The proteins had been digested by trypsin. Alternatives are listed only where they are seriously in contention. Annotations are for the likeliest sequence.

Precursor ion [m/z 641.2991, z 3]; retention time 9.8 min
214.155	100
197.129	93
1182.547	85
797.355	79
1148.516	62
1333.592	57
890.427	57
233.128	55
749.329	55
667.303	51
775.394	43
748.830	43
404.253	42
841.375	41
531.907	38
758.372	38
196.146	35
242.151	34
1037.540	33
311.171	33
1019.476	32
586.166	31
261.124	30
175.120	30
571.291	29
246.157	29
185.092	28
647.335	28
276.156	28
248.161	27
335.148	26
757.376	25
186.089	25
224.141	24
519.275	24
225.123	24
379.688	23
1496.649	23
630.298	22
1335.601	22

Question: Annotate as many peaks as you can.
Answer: 276.156 -> y2 | 404.253 -> y3 | 519.275 -> y4 | 647.335 -> y5 | 775.394 -> y6 | 890.427 -> y7 | 1019.476 -> y8 | 1148.516 -> y9 | 1333.592 -> y11 | 667.303 -> y11(2+) | 1496.649 -> y12 | 748.830 -> y12(2+) | 797.355 -> y13(2+) | 531.907 -> y13(3+) | 242.151 -> b2 | 630.298 -> y5-17 | 757.376 -> y6-18 | 758.372 -> y6-17 | 379.688 -> y6-17(2+) | 224.141 -> b2-18 | 225.123 -> b2-17 | 311.171 -> b3-18 | 571.291 -> b5-18 | 214.155 -> a2 | 185.092 -> int(SP) | 186.089 -> int(GQ) | 233.128 -> int(PY-28) | 261.124 -> int(PY) | 749.329 -> y12(2+) M+1

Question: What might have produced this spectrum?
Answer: QLSPYGQEEDQQDKEK (prob. 99%)